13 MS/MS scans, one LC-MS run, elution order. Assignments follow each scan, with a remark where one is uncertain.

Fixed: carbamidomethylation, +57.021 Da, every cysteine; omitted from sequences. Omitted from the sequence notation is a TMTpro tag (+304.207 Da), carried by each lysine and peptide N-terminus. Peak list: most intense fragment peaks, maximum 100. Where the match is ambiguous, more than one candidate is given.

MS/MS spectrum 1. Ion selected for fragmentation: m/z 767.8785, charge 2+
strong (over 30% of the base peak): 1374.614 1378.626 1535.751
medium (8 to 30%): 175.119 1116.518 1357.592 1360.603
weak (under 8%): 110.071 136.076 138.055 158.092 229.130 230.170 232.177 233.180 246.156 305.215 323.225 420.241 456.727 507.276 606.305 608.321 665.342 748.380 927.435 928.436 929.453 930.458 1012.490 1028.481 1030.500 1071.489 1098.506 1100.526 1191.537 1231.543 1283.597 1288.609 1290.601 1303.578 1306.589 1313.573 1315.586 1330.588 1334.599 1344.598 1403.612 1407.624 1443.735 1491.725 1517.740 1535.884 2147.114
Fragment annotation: 136.08 -> Y immonium; 158.09 -> y1-NH3; 175.12 -> y1; 229.13 -> y2-NH3; 246.16 -> y2; 305.22 -> tag ion; 420.24 -> b1; 507.28 -> b2; 606.31 -> y5; 608.32 -> b3; 665.34 -> b4; 748.38 -> b5-H2O; 927.44 -> y8; 929.45 -> b6; 930.46 -> b6 M+1; 1012.49 -> b7-H2O; 1028.48 -> y9; 1030.50 -> b7
Matches:
  DSTGTYTCVAR: 90%
Matched intensity: 11%; Stretches of unproven order: T5-Y6, C8-V9

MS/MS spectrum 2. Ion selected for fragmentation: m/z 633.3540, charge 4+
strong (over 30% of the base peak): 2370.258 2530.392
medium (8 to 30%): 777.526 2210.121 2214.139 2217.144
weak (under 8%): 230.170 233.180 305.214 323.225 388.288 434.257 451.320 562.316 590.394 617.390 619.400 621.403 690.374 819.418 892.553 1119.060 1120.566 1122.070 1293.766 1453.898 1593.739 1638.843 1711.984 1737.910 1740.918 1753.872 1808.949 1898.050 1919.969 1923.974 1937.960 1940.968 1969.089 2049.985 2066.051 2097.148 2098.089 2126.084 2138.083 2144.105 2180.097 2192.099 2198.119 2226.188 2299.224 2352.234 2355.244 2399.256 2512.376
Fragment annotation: 305.21 -> tag ion; 434.26 -> b1; 451.32 -> y1; 562.32 -> b2; 590.39 -> y2-NH3; 690.37 -> b4; 777.53 -> y4; 819.42 -> b5; 892.55 -> y5; 1453.90 -> y7; 1638.84 -> b9; 1711.98 -> y9; 1753.87 -> b10; 1898.05 -> y11; 1923.97 -> b12; 1969.09 -> y12; 2097.15 -> y13; 2530.39 -> precursor
Matches:
  EQAGEEEKEDAVRK: 90%
Matched intensity: 28%; Stretches of unproven order: K8-E9, A11-V12

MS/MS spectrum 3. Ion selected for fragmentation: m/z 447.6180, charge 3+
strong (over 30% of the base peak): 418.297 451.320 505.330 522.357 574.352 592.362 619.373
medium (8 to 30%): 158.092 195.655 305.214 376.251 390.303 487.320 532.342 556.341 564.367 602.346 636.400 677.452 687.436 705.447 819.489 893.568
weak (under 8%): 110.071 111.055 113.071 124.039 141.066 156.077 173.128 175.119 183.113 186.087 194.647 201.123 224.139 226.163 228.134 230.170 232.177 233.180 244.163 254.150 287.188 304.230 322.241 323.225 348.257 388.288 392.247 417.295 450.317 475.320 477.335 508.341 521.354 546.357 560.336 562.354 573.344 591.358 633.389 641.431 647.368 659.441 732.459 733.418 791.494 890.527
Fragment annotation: 158.09 -> internal NA-CO; 173.13 -> internal SL-CO; 183.11 -> internal SL-H2O; 186.09 -> internal NA; 201.12 -> internal SL; 226.16 -> y1(2+); 228.13 -> internal LN; 305.21 -> tag ion; 390.30 -> a1; 418.30 -> b1; 451.32 -> y1; 477.34 -> a2; 487.32 -> b2-H2O; 505.33 -> b2; 522.36 -> y2; 564.37 -> a3; 574.35 -> b3-H2O; 592.36 -> b3; 619.37 -> y3-NH3; 636.40 -> y3; 677.45 -> a4; 687.44 -> b4-H2O; 705.45 -> b4; 732.46 -> y4-NH3; 791.49 -> a5; 819.49 -> b5; 890.53 -> b6
Matches:
  ISSLNAK: 95%
Matched intensity: 77%; From protein: Dmx-like 2 (Dmxl2, F1M3W5); Organism: Rattus norvegicus; Stretches of unproven order: none

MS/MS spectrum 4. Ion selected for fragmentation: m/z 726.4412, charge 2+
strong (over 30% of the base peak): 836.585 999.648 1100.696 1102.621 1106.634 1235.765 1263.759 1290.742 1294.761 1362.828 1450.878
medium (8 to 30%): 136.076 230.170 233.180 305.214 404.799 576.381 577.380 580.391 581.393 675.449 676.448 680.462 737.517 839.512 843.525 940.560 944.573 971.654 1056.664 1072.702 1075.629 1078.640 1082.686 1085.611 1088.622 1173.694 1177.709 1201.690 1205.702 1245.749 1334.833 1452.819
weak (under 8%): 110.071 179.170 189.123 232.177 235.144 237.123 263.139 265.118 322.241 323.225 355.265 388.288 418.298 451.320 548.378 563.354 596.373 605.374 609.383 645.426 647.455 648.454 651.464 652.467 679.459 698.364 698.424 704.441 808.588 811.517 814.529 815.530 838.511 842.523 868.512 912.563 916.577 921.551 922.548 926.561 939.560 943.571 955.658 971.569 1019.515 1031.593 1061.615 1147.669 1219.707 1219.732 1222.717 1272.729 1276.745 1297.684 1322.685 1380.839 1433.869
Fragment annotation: 136.08 -> Y immonium; 189.12 -> y2; 305.21 -> tag ion; 737.52 -> b1; 808.59 -> a2; 836.59 -> b2; 971.65 -> a3; 999.65 -> b3; 1072.70 -> a4; 1082.69 -> b4-H2O; 1100.70 -> b4; 1235.77 -> a5; 1245.75 -> b5-H2O; 1263.76 -> b5; 1334.83 -> a6; 1362.83 -> b6
Matches:
  KVYTYVA: 95%
Matched intensity: 37%; Stretches of unproven order: none

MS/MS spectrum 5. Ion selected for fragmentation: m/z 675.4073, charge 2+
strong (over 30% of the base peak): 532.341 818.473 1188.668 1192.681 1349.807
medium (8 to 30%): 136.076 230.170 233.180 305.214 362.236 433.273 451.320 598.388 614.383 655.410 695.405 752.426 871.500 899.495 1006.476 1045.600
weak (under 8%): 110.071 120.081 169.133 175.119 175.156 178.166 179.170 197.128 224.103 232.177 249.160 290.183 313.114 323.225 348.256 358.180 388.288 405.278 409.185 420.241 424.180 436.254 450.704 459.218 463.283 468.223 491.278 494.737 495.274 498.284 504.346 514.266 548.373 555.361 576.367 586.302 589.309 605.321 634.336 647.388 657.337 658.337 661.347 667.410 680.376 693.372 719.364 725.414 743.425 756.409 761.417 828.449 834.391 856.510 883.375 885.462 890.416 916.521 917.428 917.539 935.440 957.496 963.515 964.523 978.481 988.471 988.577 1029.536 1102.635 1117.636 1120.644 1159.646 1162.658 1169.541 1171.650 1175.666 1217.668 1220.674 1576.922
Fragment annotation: 120.08 -> F immonium; 136.08 -> Y immonium; 305.21 -> tag ion; 362.24 -> b1; 405.28 -> a2; 433.27 -> b2; 451.32 -> y1; 504.35 -> a3; 532.34 -> b3; 598.39 -> y2; 655.41 -> y3; 667.41 -> a4; 695.41 -> b4; 752.43 -> b5; 818.47 -> y4; 871.50 -> a6; 899.50 -> b6; 917.54 -> y5; 988.58 -> y6; 1349.81 -> precursor
Matches:
  GAVYGFK: 99%
Matched intensity: 45%; Stretches of unproven order: none

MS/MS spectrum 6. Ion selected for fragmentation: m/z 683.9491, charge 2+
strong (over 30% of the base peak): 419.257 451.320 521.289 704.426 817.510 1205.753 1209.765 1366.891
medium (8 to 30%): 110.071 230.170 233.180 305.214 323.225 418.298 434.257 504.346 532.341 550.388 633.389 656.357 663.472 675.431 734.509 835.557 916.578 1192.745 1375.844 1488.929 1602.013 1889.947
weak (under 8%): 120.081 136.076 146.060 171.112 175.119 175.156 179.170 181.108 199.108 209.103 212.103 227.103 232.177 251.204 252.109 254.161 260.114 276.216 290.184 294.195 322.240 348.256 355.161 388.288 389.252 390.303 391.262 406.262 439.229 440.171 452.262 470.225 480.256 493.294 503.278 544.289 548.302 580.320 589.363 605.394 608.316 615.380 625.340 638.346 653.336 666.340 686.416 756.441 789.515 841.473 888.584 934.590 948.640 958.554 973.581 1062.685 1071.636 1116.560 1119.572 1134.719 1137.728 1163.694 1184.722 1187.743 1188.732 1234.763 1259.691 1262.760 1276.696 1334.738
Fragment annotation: 305.21 -> tag ion; 391.26 -> a1; 419.26 -> b1; 451.32 -> y1; 504.35 -> a2; 532.34 -> b2; 550.39 -> y2; 605.39 -> a3; 615.38 -> b3-H2O; 633.39 -> b3; 663.47 -> y3; 675.43 -> precursor-NH3(2+); 686.42 -> b4-H2O; 704.43 -> b4; 734.51 -> y4; 789.52 -> a5; 817.51 -> b5; 835.56 -> y5; 888.58 -> a6; 916.58 -> b6; 948.64 -> y6; 1366.89 -> precursor
Matches:
  NITAIVK: 99%
Matched intensity: 47%; From protein: Protein FAM81A (Fam81a, D4A7T8); Organism: Rattus norvegicus; Stretches of unproven order: none

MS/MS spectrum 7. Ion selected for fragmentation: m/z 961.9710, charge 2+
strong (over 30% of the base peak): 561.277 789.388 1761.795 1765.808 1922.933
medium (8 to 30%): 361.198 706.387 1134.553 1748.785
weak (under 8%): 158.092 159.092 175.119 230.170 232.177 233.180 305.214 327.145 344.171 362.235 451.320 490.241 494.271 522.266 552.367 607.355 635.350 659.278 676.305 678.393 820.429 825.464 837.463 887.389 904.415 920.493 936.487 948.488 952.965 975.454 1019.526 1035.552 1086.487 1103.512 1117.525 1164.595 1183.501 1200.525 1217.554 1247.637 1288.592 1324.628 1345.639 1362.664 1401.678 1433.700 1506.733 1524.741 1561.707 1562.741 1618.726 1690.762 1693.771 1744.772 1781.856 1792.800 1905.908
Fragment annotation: 158.09 -> y1-NH3; 159.09 -> W immonium; 175.12 -> y1; 305.21 -> tag ion; 344.17 -> y2-NH3; 361.20 -> y2; 362.24 -> b1; 490.24 -> y3; 494.27 -> a2; 522.27 -> b2; 561.28 -> y4; 607.36 -> a3; 635.35 -> b3; 659.28 -> y5-NH3; 676.31 -> y5; 678.39 -> a4; 706.39 -> b4; 789.39 -> y6; 820.43 -> b5; 887.39 -> y7-NH3; 904.42 -> y7; 920.49 -> a6; 948.49 -> b6; 952.97 -> precursor-H2O(2+); 975.45 -> y8; 1019.53 -> b7; 1086.49 -> y9-NH3; 1103.51 -> y9; 1117.53 -> b8-NH3; 1134.55 -> b8; 1200.53 -> y10-NH3; 1217.55 -> y10; 1247.64 -> b9; 1288.59 -> y11; 1345.64 -> b10-NH3; 1362.66 -> b10; 1401.68 -> y12; 1433.70 -> b11; 1561.71 -> y13; 1562.74 -> b12; 1922.93 -> precursor
Matches:
  GCLANQADLDAEWR: 99%
Matched intensity: 70%; From protein: Glypican-1 (Gpc1, P35053); Organism: Rattus norvegicus; Stretches of unproven order: none

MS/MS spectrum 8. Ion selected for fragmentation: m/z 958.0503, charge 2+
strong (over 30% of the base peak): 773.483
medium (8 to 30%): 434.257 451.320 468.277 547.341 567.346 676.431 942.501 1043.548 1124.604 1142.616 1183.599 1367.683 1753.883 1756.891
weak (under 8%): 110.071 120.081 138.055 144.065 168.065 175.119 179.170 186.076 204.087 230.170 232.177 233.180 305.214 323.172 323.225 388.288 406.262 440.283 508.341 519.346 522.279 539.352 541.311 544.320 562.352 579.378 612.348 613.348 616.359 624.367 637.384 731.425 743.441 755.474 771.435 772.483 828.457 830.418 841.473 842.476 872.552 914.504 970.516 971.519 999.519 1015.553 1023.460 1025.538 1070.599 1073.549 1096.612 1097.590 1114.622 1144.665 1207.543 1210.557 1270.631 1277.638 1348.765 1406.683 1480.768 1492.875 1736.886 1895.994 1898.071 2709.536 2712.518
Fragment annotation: 120.08 -> F immonium; 305.21 -> tag ion; 323.17 -> internal PPQ; 440.28 -> a1; 451.32 -> y1; 468.28 -> b1; 539.35 -> a2; 544.32 -> y7(2+); 562.35 -> y2-NH3; 567.35 -> b2; 579.38 -> y2; 624.37 -> b3; 676.43 -> y3; 743.44 -> a4; 755.47 -> y4-H2O; 771.44 -> b4; 773.48 -> y4; 828.46 -> b5; 872.55 -> y5; 914.50 -> a6; 942.50 -> b6; 1015.55 -> a7; 1025.54 -> b7-H2O; 1043.55 -> b7; 1114.62 -> a8; 1124.60 -> b8-H2O; 1142.62 -> b8; 1144.67 -> y8; 1348.77 -> y10
Matches:
  YVGFGNTVPPQK: 99%
Matched intensity: 57%; From protein: ADP-ribosylation factor GTPase-activating protein 1 (Arfgap1, Q62848); Organism: Rattus norvegicus; Stretches of unproven order: none

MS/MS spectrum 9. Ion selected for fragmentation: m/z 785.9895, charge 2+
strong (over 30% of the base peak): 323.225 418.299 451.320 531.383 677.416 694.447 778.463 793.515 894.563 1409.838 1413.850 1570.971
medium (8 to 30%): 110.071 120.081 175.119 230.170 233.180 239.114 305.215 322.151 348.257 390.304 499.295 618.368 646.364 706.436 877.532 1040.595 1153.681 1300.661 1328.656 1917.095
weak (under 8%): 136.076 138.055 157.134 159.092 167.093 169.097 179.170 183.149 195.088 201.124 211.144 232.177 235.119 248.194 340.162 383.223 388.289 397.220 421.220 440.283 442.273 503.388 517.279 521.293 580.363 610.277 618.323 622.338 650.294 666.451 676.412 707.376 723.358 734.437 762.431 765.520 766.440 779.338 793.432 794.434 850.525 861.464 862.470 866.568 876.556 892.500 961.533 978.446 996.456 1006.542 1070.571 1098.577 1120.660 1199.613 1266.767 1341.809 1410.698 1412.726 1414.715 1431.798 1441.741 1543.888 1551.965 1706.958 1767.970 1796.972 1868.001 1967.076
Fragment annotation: 136.08 -> Y immonium; 201.12 -> internal VT; 305.22 -> tag ion; 390.30 -> a1; 418.30 -> b1; 451.32 -> y1; 503.39 -> a2; 531.38 -> b2; 580.36 -> y2; 666.45 -> a3; 677.42 -> y3; 694.45 -> b3; 765.52 -> a4; 778.46 -> y4; 793.52 -> b4; 866.57 -> a5; 876.56 -> b5-H2O; 877.53 -> y5; 894.56 -> b5; 1040.60 -> y6; 1120.66 -> b7; 1153.68 -> y7; 1570.97 -> precursor
Matches:
  LIYVTPEK: 80%
  LLYVTPEK: 15%

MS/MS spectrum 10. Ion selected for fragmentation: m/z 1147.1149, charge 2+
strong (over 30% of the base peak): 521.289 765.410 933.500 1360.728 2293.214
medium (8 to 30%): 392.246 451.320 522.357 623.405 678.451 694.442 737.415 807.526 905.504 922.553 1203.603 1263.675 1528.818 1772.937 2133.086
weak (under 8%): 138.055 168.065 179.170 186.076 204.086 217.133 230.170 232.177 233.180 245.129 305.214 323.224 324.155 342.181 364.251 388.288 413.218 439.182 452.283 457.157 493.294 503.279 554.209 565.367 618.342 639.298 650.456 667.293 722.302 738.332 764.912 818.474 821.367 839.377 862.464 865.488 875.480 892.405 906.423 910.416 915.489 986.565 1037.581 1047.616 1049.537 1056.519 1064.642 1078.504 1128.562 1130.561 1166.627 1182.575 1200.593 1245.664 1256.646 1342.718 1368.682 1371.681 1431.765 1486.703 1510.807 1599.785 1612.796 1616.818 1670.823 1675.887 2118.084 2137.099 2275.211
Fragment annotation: 217.13 -> internal PF-CO; 245.13 -> internal PF; 305.21 -> tag ion; 324.16 -> internal PPE; 342.18 -> internal PFP; 364.25 -> a1; 392.25 -> b1; 413.22 -> internal PFPA; 439.18 -> internal PPED; 451.32 -> y1; 457.16 -> internal PEDD; 493.29 -> a2; 503.28 -> b2-H2O; 521.29 -> b2; 522.36 -> y2; 554.21 -> internal PPEDD; 618.34 -> b3; 623.41 -> y3; 667.29 -> internal PPEDDI; 694.44 -> y4; 737.42 -> a4; 764.91 -> y12(2+); 765.41 -> b4; 807.53 -> y5; 862.46 -> b5; 905.50 -> a6; 915.49 -> b6-H2O; 922.55 -> y6; 933.50 -> b6; 1037.58 -> y7; 1166.63 -> y8; 1245.66 -> y9-H2O; 1256.65 -> b9; 1263.68 -> y9; 1342.72 -> y10-H2O; 1360.73 -> y10; 1371.68 -> b10; 1431.77 -> y11; 1486.70 -> b11; 1510.81 -> y12-H2O; 1528.82 -> y12; 1599.79 -> b12; 1670.82 -> b13; 1675.89 -> y13; 1772.94 -> y14; 2293.21 -> precursor
Matches:
  SEPFPAPPEDDIATAK: 99%
Matched intensity: 79%; From protein: Katanin p80 WD40 repeat-containing subunit B1 (Katnb1, A0A0G2JX20); Organism: Rattus norvegicus; Stretches of unproven order: none

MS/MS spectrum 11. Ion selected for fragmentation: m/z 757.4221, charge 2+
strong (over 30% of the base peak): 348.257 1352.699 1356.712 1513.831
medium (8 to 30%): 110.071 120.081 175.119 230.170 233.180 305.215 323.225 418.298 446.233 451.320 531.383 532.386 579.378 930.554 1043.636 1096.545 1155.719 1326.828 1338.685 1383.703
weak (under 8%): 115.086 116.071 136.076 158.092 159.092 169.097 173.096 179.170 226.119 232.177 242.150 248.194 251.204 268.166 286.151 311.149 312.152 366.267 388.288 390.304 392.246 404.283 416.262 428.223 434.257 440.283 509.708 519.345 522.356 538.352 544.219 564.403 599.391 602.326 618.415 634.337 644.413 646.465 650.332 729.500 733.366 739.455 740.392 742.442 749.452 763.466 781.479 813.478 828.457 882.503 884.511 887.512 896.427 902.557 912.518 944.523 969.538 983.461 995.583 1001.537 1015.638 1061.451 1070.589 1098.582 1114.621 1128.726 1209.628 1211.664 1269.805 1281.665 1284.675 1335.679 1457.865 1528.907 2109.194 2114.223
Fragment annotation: 136.08 -> Y immonium; 158.09 -> y1-NH3; 175.12 -> y1; 286.15 -> y2-NH3; 305.22 -> tag ion; 390.30 -> a1; 416.26 -> y3; 418.30 -> b1; 531.38 -> b2; 602.33 -> y5; 618.42 -> b3; 733.37 -> y6; 763.47 -> b4-H2O; 781.48 -> b4; 896.43 -> y7; 912.52 -> b5; 969.54 -> b6; 983.46 -> y8; 1070.59 -> a7; 1096.55 -> y9; 1098.58 -> b7; 1211.66 -> b8; 1513.83 -> precursor
Matches:
  ILSYMGELQR: 90%
Matched intensity: 30%; From protein: Rhotekin (Rtkn, Q6V7V2); Organism: Rattus norvegicus; Stretches of unproven order: none

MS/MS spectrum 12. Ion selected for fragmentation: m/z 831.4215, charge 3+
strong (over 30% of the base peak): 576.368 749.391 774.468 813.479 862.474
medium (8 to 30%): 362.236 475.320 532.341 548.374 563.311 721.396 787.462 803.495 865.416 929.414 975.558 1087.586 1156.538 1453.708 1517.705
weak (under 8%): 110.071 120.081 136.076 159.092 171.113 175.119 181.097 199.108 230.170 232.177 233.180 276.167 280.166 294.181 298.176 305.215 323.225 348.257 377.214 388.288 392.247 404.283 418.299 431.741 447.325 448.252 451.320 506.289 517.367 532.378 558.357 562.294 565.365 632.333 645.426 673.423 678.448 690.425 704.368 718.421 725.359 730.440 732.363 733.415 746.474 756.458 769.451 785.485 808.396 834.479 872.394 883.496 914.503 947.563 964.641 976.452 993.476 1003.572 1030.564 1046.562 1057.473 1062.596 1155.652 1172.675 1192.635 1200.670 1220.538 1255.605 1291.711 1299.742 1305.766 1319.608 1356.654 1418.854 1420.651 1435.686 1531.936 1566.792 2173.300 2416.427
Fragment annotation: 136.08 -> Y immonium; 159.09 -> W immonium; 175.12 -> y1; 276.17 -> y2; 280.17 -> internal PTV-H2O; 298.18 -> internal PTV; 305.22 -> tag ion; 377.21 -> y3; 392.25 -> b1; 448.25 -> y4; 506.29 -> b2; 562.29 -> y5; 563.31 -> b3; 721.40 -> a4; 725.36 -> y6; 732.36 -> b4-NH3; 749.39 -> b4; 808.40 -> y7-CH4SO; 834.48 -> a5; 862.47 -> b5; 865.42 -> y8-CH4SO; 872.39 -> y7; 929.41 -> y8; 947.56 -> a6; 975.56 -> b6; 993.48 -> y9-CH4SO; 1057.47 -> y9; 1155.65 -> b8-H2O; 1156.54 -> y10-CH4SO; 1220.54 -> y10; 1255.61 -> y11-CH4SO; 1319.61 -> y11; 1356.65 -> y12-CH4SO; 1420.65 -> y12; 1453.71 -> y13-CH4SO; 1517.71 -> y13; 1566.79 -> y14-CH4SO
Matches:
  SNGWILPTVYQGM(+15.99)YNATTR: 99%
Matched intensity: 38%; From protein: Aflatoxin B1 aldehyde reductase member 2 (Akr7a2, Q8CG45); Organism: Rattus norvegicus; Stretches of unproven order: none

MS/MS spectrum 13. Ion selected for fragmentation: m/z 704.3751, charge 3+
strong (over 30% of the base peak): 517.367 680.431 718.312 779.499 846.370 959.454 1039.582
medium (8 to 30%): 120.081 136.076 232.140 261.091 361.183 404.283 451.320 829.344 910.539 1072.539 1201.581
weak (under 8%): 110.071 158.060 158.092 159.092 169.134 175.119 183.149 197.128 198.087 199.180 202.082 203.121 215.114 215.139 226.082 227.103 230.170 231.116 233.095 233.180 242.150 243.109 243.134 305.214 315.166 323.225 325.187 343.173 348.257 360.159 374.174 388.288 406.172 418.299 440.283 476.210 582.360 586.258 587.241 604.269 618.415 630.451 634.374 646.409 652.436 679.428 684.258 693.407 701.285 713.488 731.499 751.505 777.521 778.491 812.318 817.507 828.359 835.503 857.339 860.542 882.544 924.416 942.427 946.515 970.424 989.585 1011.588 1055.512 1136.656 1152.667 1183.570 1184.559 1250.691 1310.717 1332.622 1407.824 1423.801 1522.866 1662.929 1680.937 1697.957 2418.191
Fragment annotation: 136.08 -> Y immonium; 158.09 -> y1-NH3; 175.12 -> y1; 203.12 -> internal VM-CO; 215.11 -> y2-NH3; 215.14 -> internal EL-CO; 231.12 -> internal VM; 232.14 -> y2; 233.10 -> internal ME-CO; 242.15 -> internal LQ; 243.11 -> internal QN; 243.13 -> internal EL; 261.09 -> internal ME; 305.21 -> tag ion; 343.17 -> y3-H2O; 360.16 -> internal VME; 361.18 -> y3; 374.17 -> internal MEL; 404.28 -> b1; 476.21 -> y4; 517.37 -> b2; 586.26 -> y5-H2O; 587.24 -> y5-NH3; 604.27 -> y5; 652.44 -> a3; 680.43 -> b3; 701.29 -> y6-NH3; 718.31 -> y6; 751.51 -> a4; 779.50 -> b4; 828.36 -> y7-H2O; 829.34 -> y7-NH3; 846.37 -> y7; 882.54 -> a5; 910.54 -> b5; 942.43 -> y8-NH3; 959.45 -> y8; 1011.59 -> a6; 1039.58 -> b6; 1055.51 -> y9-NH3; 1072.54 -> y9; 1152.67 -> b7; 1183.57 -> y10-H2O; 1184.56 -> y10-NH3; 1201.58 -> y10; 1332.62 -> y11
Matches:
  VLYVMELLQNQDEGR: 99%
Matched intensity: 80%; From protein: Enhancer of mRNA-decapping protein 4 (Edc4, Q3ZAV8); Organism: Rattus norvegicus; Stretches of unproven order: none

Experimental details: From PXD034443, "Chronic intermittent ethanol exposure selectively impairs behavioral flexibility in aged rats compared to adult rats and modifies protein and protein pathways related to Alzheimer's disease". In terms of species, the sample is from Rattus norvegicus. For digestion, trypsin was used. Spectra from Q Exactive HF.